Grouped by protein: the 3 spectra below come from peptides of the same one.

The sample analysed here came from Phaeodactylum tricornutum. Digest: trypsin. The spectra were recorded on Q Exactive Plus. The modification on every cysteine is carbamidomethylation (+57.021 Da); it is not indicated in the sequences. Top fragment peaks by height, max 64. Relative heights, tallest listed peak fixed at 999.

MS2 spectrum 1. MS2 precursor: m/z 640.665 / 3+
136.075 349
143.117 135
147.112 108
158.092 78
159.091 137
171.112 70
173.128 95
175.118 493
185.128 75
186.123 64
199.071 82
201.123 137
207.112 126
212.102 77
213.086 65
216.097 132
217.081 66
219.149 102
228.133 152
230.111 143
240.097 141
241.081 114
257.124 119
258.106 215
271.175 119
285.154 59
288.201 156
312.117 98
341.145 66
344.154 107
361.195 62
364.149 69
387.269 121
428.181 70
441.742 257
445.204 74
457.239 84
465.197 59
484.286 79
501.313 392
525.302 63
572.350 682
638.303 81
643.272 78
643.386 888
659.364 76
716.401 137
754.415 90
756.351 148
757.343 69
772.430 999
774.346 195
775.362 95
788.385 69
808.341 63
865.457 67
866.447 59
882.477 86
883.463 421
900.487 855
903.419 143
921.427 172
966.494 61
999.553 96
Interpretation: ISQQTSEFVQEAANVLR
Certainty: confident
Also possible: none
Peak identities:
y1-NH3+	158.092
a2+	173.128
y1+	175.118
int(SE-H2O)	199.071
b2+	201.123
int(QT-H2O)	212.102
int(SQ)	216.097
int(SE)	217.081
int(VQ)	228.133
int(QT)	230.111
int(QE-H2O)	240.097
int(QQ)	257.124
int(QE)	258.106
y2-NH3+	271.175
int(ANV)	285.154
y2+	288.201
int(SQQ)	344.154
int(SEF)	364.149
y3+	387.269
y8-H2O++	441.742
int(SQQT)	445.204
b4+	457.239
int(TSEF)	465.197
y4-NH3+	484.286
y4+	501.313
y5+	572.350
y6+	643.386
y7-H2O+	754.415
b7-H2O+	756.351
y7+	772.430
y8-H2O+	882.477
y8-NH3+	883.463
y8+	900.487
b8-H2O+	903.419
b8+	921.427
y9+	999.553

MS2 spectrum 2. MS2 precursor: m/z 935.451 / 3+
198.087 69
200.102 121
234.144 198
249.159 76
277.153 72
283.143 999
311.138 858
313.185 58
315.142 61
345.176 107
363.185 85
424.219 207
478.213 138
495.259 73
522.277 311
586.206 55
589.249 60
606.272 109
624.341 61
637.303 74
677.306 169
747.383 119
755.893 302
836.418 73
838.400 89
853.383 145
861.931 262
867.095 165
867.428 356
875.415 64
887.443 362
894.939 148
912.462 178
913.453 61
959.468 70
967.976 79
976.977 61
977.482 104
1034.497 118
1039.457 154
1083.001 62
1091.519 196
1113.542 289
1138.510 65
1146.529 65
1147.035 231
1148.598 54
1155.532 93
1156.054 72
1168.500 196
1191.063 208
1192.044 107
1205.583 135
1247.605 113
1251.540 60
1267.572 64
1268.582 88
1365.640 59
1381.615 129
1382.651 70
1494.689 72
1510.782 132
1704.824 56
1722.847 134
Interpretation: FYLAQNDETPDQRIPEPLAQDESK
Certainty: confident
Also possible: none
Peak identities:
int(AQ)	200.102
y2+	234.144
int(YL-CO)	249.159
int(YL)	277.153
a2+	283.143
b2+	311.138
int(LAQ)	313.185
y3-H2O+	345.176
y3+	363.185
b3+	424.219
y4+	478.213
b4+	495.259
y5-NH3+	589.249
y5+	606.272
y6+	677.306
y13-NH3++	747.383
y13++	755.893
y15++	861.931
y8+	887.443
b15++	894.939
y16++	912.462
y17-H2O++	967.976
y17++	976.977
y17++ M+1	977.482
y18++	1034.497
y19-NH3++	1083.001
y19++	1091.519
y10+	1113.542
y20-H2O++	1146.529
y20-NH3++	1147.035
y20++	1155.532
y21++	1191.063
y22++	1247.605
y13+	1510.782
y15+	1722.847

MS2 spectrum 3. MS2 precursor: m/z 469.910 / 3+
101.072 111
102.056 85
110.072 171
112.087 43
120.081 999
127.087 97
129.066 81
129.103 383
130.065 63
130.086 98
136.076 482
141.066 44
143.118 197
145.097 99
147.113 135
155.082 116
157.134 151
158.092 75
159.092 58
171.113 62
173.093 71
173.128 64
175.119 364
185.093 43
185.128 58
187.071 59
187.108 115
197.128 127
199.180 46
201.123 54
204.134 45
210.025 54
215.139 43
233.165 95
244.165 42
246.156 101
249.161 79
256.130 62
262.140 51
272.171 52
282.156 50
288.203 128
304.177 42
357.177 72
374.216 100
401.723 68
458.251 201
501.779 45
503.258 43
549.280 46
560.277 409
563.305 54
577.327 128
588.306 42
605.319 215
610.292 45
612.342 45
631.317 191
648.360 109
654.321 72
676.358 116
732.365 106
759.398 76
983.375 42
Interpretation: RFPGFATAGEQAR
Certainty: confident
Also possible: none
Peak identities:
immonium Q	101.072
immonium E	102.056
immonium R-NH3	112.087
immonium F	120.081
y1-NH3+	158.092
y1+	175.119
y2+	246.156
b2+	304.177
y3+	374.216
b4+	458.251
y4+	503.258
y5+	560.277
a5+	577.327
b5+	605.319
y6+	631.317
a6+	648.360
b6+	676.358
y7+	732.365
b7-H2O+	759.398

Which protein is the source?
Uncharacterized protein (PHATRDRAFT_bd1699, B7S470).

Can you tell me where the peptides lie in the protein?
ISQQTSEFVQEAANVLR (204-220), FYLAQNDETPDQRIPEPLAQDESK (306-329), RFPGFATAGEQAR (351-363).

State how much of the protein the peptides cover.
Of the 447 residues in the protein, the peptides cover 54, or 12%.